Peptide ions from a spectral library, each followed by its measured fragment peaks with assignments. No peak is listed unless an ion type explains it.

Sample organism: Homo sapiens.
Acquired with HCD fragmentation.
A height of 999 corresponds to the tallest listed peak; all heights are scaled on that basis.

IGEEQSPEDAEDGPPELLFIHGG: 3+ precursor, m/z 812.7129
110.072 <276> H immonium
120.081 <651> F immonium
187.071 <111> internal GE
227.103 <150> internal PE
270.120 <546> y_3
316.116 <140> internal GEE
342.129 <153> internal PED
383.206 <176> y_4
398.218 <111> internal FIH
429.198 <105> b_4
491.772 <130> y_9^2
530.275 <383> y_5
540.299 <999> y_10^2
557.257 <184> b_5
626.274 <163> b_6-H2O
643.359 <278> y_6
644.279 <217> b_6
657.236 <189> internal PEDAED
697.392 <114> internal PPELLF
713.421 <111> internal PELLFI
756.442 <179> y_7
870.391 <128> b_8
982.536 <752> y_9
985.399 <159> b_9
1039.441 <125> b_10-NH3
1056.452 <106> b_10
1079.606 <283> y_10
1136.608 <132> y_11
1251.641 <186> y_12
1339.521 <117> b_13-H2O
1357.526 <250> b_13
Probability correct: 99%

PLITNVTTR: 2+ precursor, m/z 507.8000
175.120 <69> y_1
183.150 <688> a_2
187.145 <416> internal IT-CO
199.182 <137> internal LI-CO
211.145 <796> b_2
215.140 <81> internal IT
227.177 <45> internal LI
324.229 <48> b_3
377.217 <76> y_3
476.286 <53> y_4
590.323 <246> y_5
691.378 <977> y_6
804.460 <999> y_7
917.556 <292> y_8
Probability correct: 90%

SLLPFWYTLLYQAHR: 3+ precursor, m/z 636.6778
120.081 <95> F immonium
136.076 <96> Y immonium
159.092 <59> W immonium
173.129 <999> a_2
175.118 <198> y_1
201.124 <665> b_2
217.134 <263> internal PF-CO
245.128 <394> internal PF
312.177 <67> y_2
314.206 <83> b_3
383.214 <91> y_3
431.204 <103> internal PFW
511.274 <240> y_4
674.337 <280> y_5
787.417 <273> y_6
900.492 <90> y_7
1001.553 <315> y_8
1164.630 <95> y_9
1350.687 <99> y_10
Probability correct: 99%

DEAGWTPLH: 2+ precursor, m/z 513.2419
110.072 <88> H immonium
129.066 <13> internal AG
156.078 <613> y_1
159.093 <123> W immonium
183.150 <49> internal PL-CO
211.146 <45> internal PL
217.083 <868> a_2
244.110 <56> internal GW
245.078 <999> b_2
269.163 <105> y_2
298.105 <33> b_3-H2O
312.194 <33> internal TPL
315.147 <30> internal AGW
316.116 <108> b_3
327.179 <28> y_5^2
345.158 <26> internal GWT
346.681 <24> y_6-H2O^2
348.204 <41> y_3-H2O
366.216 <878> y_3
373.139 <74> b_4
416.196 <37> internal AGWT
449.255 <48> y_4-H2O
467.264 <328> y_4
498.271 <14> internal WTPL
635.330 <43> y_5-H2O
653.348 <64> y_5
692.359 <51> y_6-H2O
710.367 <340> y_6
763.393 <57> y_7-H2O
781.405 <365> y_7
Probability correct: 99%